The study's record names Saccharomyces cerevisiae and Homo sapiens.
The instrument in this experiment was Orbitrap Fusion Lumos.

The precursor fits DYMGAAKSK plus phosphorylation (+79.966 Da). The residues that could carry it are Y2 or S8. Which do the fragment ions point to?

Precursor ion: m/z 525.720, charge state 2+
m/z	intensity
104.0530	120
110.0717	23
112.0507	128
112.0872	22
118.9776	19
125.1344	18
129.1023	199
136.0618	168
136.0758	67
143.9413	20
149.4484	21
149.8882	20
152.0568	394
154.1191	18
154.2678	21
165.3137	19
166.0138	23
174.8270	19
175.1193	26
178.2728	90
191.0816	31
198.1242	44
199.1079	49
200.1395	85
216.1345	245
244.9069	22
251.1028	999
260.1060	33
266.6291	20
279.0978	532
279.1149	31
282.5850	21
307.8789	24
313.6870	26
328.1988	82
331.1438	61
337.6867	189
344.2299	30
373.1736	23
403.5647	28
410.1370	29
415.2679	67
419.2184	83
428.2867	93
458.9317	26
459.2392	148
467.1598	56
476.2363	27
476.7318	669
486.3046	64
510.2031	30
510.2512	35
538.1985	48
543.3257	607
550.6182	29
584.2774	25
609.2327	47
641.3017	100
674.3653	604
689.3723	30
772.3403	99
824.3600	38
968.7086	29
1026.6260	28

The site is S8, and the peptide is written DYMGAAKS[+79.9663]K. b_2+ at 279.0978, y_6+ at 641.3017 and y_7+ at 772.3403 will fit S8 but will not fit Y2.

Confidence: confident, 99%
Peak assignments: a_2+ at 251.1028, prec-H3PO4++ at 476.7318, y_6-H3PO4+ at 543.3257, y_7-H3PO4+ at 674.3653, b_2+ at 279.0978, y_2-H3PO4+ at 216.1345, y_1-H2O+ at 129.1023, y_7-H3PO4++ at 337.6867, immonium M at 104.0530, y_6+ at 641.3017, y_7+ at 772.3403, internal AK at 200.1395, y_8-H3PO4++ at 419.2184, internal GAAK at 328.1988, y_4-H3PO4+ at 415.2679, immonium Y at 136.0758, y_5-H3PO4+ at 486.3046, internal MGAA at 331.1438, b_4+ at 467.1598, b_5+ at 538.1985, b_6+ at 609.2327, internal MGA at 260.1060, a_5+ at 510.2031, y_3-H3PO4+ at 344.2299, b_3+ at 410.1370, y_5+ at 584.2774